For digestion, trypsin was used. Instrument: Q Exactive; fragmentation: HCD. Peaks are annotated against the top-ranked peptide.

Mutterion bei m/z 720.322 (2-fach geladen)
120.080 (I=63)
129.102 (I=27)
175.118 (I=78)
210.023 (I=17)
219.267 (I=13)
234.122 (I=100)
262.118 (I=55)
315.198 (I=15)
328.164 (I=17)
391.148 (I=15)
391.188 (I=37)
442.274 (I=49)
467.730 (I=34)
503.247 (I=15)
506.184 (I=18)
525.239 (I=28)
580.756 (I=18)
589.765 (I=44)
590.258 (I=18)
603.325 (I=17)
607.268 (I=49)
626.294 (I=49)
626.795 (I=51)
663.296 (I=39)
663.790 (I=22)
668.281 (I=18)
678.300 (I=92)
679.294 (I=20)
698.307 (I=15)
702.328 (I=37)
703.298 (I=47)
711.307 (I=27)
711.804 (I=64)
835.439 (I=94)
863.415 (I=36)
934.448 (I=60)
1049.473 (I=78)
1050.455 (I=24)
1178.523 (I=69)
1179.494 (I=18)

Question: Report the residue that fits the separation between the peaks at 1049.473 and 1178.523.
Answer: Difference 129.050, in line with glutamate (E) (residue mass 129.043).

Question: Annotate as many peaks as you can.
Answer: {"immonium F": 120.08, "y1": 175.12, "a2": 234.12, "b2": 262.12, "y3": 391.19, "y8 2+": 467.73, "b4": 506.18, "y9 2+": 525.24, "y10-H2O 2+": 580.76, "y10 2+": 589.77, "y5": 607.27, "y11 2+": 663.30, "y6": 678.30, "parent-H2O 2+": 711.31, "parent-NH3 2+": 711.80, "y7": 863.42, "y8": 934.45, "y9": 1049.47, "y10": 1178.52}

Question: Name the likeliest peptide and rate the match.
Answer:
#1 NFEDAK[+57.0215]ATDSER, good, 90%

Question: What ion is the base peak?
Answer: That peak, m/z 234.122, is a2: the first 2 residues (NF), charge 1+, minus CO.

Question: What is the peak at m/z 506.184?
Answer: What appears at m/z 506.184 is b4, namely the first 4 residues (NFED), charge 1+.

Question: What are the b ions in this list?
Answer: b2 and b4.

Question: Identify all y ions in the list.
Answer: y1, y3, y5, y6, y7, y8, y9, y10 and y11.